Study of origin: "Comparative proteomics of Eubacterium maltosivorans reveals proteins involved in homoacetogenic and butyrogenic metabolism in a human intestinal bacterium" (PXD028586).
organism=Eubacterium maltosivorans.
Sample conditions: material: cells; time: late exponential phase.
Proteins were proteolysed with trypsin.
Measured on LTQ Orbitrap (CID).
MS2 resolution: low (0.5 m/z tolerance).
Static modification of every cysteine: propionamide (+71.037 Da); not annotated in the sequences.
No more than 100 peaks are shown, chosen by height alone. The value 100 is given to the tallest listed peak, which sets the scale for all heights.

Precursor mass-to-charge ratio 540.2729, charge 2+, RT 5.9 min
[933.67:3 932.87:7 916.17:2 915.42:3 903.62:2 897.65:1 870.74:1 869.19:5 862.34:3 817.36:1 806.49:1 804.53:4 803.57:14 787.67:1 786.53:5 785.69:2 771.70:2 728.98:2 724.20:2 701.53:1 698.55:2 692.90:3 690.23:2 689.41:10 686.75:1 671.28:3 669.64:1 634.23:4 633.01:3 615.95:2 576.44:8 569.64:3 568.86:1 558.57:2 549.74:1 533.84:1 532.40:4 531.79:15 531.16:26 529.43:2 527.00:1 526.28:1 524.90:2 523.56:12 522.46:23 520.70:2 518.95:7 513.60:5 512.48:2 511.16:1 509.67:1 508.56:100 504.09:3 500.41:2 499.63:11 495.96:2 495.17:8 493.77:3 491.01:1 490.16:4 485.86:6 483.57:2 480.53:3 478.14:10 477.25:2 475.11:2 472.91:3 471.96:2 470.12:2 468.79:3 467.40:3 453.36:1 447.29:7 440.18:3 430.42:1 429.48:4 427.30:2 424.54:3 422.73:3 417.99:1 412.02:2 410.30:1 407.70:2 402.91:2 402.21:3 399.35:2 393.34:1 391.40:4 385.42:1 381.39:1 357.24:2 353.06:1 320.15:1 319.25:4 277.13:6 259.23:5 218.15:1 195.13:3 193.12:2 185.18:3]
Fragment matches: precursor-H2O++ (531.16) | y7 (803.57) | y6 (689.41) | y5 (576.44) | y4 (447.29) | b2 (277.13) | y7-NH3 (786.53) | b2-H2O (259.23) | y3 (319.25) | y7 iso1 (804.53) | b7 (862.34) | y6 iso1 (690.23) | y7-NH3 iso1 (787.67)
ID: M[Oxidation]ENLEKTAK
Chance of being right: 99%
Competing matches: none close
Mass error: -1.5 ppm; Share of listed intensity explained: 21%; From protein: Transketolase (CPZ25_010845, A0A4P9C8J2); Protein positions: 1-9; Taxon: Eubacterium maltosivorans; Neutral mass: 1078.531 Da